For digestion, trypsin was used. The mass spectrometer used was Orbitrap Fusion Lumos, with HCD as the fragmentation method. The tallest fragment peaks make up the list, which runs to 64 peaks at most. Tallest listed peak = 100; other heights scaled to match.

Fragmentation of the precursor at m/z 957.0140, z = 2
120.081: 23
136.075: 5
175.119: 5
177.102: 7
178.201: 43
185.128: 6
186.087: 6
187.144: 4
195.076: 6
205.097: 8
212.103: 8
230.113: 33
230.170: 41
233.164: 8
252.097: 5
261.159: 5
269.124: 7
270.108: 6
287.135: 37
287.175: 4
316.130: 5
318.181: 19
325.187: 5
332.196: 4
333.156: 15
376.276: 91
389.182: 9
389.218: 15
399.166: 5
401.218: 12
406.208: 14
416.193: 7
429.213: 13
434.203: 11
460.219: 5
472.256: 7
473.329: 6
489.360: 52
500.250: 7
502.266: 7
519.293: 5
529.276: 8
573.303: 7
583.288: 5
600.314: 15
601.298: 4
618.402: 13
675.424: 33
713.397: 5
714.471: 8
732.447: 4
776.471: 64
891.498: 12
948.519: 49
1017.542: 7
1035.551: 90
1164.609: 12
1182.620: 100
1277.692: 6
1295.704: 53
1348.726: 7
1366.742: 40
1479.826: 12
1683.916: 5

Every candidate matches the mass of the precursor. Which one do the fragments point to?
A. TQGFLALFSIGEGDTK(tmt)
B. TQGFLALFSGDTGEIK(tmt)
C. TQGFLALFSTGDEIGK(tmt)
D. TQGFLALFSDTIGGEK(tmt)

TQGFLALFSGDTGEIK(tmt), option B.

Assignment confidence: 0.99
Annotation:
y_9	1182.62
y_1	376.28
y_8	1035.55
y_5	776.47
y_10	1295.70
y_2	489.36
y_7	948.52
cleaved tag	230.17
y_11	1366.74
b_3	287.14
b_2	230.11
y_4	675.42
immonium F	120.08
int GFL	318.18
b_6-H2O	600.31
int GFLA	389.22
int QGF	333.16
a_4	406.21
y_3	618.40
y_9-H2O	1164.61
y_6	891.50
y_12	1479.83
b_4	434.20
int FL-CO	233.16
int GF	205.10
b_2-H2O	212.10
b_5-H2O	529.28
b_3-H2O	269.12
b_4-H2O	416.19
int GF-CO	177.10
y_8-H2O	1017.54
y_11-H2O	1348.73
b_3-NH3	270.11
int LA	185.13
y_10-H2O	1277.69
int QG	186.09
int FL	261.16
b_7-H2O	713.40
y_14	1683.92
b_6-NH3	601.30
int FLA	332.20